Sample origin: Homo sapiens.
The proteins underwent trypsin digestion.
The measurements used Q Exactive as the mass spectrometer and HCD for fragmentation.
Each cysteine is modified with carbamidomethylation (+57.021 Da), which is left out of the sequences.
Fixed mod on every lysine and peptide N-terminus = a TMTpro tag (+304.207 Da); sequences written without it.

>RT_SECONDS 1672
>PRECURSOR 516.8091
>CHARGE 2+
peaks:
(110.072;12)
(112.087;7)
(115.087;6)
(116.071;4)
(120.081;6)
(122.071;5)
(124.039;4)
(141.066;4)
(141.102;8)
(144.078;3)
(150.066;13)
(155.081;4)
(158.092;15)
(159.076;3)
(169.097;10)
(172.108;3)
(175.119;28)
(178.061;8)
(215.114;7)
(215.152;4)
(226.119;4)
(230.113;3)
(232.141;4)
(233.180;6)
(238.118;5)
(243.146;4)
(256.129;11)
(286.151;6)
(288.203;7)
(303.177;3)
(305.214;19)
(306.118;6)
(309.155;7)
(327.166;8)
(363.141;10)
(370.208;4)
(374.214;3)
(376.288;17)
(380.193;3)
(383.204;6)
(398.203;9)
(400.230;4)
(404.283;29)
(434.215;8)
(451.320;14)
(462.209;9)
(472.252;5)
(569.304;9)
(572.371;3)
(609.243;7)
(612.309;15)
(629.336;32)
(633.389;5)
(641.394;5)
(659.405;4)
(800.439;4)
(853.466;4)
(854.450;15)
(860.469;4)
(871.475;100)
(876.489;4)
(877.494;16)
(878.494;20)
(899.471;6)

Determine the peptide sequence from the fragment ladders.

The neutral mass calculated from the precursor m/z 516.8091 and charge 2+ is 1031.604 Da.

y series, C-terminal residue first, counted from water plus a proton (19.018):
y1 175.119: +156.101 = R
y2 232.141: +57.022 = G
y3 303.177: +71.036 = A
y4 374.214: +71.037 = A
y? 629.336: +255.122 = residues left unassigned
Remaining mass between the last y ion and MH+: 403.27 = V with the terminal +304.21

b series, read from the N-terminus, beginning at a proton (1.007):
b1 404.283: +403.276 = V with the terminal +304.21
b3 572.371: +168.088 = a gap that could be A + P
b4 659.405: +87.034 = S

From these steps alone: V<gap 168.088>SAAGR.

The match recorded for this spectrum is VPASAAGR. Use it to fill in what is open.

168.088 Da is PA, whose residues add up to 168.090.
Calculated mass 1031.605 Da; observed 1031.604 Da.

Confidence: very high
Annotation: 112.087: immonium R-NH3 | 158.092: y1-NH3 | 175.119: y1 | 215.114: y2-NH3 | 230.113: internal ASA | 232.141: y2 | 238.118: internal PAS-H2O | 256.129: internal PAS | 286.151: y3-NH3 | 303.177: y3 | 305.214: intact tag | 327.166: internal PASA | 374.214: y4 | 376.288: a1 | 398.203: internal PASAA | 404.283: b1 | 572.371: b3 | 612.309: y7-NH3 | 629.336: y7 | 641.394: b4-H2O | 659.405: b4